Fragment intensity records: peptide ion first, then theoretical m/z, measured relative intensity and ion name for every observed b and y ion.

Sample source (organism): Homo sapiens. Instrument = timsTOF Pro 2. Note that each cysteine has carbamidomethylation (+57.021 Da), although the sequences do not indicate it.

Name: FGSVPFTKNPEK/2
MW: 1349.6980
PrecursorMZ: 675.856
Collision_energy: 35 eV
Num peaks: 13
276.155 74 y2
292.129 945 b3
373.208 257 y3
391.198 837 b4
487.251 358 y4
488.250 175 b5
615.346 169 y5
716.394 358 y6
863.462 142 y7
864.461 479 b8
960.515 999 y8
978.504 81 b9
1146.615 371 y10

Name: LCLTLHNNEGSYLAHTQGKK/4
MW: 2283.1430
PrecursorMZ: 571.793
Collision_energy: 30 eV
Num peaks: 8
332.229 788 y3
561.336 310 y5
595.320 506 y11(2+)
698.394 155 y6
769.432 999 y7
882.516 788 y8
1132.611 535 y10
1432.718 338 y13

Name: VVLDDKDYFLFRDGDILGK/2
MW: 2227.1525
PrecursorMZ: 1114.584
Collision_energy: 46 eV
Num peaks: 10
317.218 999 y3
430.302 197 y4
542.282 950 b5
602.351 377 y6
670.377 197 b6
785.404 393 b7
948.467 753 b8
1355.688 917 b11
1443.763 328 y12
1686.885 213 y14